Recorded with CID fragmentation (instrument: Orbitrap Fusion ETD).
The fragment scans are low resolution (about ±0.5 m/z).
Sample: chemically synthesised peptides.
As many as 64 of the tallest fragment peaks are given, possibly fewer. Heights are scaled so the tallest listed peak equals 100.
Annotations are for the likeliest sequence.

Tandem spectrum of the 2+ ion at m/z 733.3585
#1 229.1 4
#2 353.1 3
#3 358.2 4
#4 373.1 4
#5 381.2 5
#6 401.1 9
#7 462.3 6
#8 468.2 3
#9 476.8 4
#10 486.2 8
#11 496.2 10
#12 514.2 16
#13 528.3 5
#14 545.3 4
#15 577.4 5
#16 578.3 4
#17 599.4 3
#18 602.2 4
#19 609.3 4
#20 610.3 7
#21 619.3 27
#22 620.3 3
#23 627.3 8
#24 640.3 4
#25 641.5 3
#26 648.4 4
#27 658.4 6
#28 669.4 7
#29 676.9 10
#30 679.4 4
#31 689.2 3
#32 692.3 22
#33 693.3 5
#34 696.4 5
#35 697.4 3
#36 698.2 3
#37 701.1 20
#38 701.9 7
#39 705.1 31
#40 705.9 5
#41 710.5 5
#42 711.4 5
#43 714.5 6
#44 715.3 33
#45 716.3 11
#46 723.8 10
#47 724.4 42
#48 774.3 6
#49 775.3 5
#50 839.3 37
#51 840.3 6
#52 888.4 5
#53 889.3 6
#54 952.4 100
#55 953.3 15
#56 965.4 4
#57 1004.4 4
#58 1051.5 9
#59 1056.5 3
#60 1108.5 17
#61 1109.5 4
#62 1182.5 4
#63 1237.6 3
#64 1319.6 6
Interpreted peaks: 462.3 y4; 577.4 y5 +D; 692.3 y6 +D; 839.3 y7 +M[Oxidation]; 952.4 y8 +L; 476.8 y8^2; 1051.5 y9 +V; 1108.5 y10 +G; 1237.6 y11 +E; 619.3 y11^2; 676.9 y12^2 +D; 229.1 b2 +LD; 358.2 b3 +E; 514.2 b5 +GV; 627.3 b6 +L; 774.3 b7 +M[Oxidation]; 889.3 b8 +D; 1004.4 b9 +D; 1319.6 b12 +TTL; 496.2 b5-H2O; 609.3 b6-H2O; 486.2 a5; 724.4 parent-H2O^2; 693.3 y6 isotope; 840.3 y7 isotope; 953.3 y8 isotope; 1109.5 y10 isotope
Candidate sequences:
1. LDEGVLM[Oxidation]DDTTLK (prob. 99%)
Elemental formula: C61H104N14O25S
Calculated mass: 1464.7018 Da
Mass error: +0.5 ppm
Share of listed intensity explained: 61%
Bond coverage: 10 of 12
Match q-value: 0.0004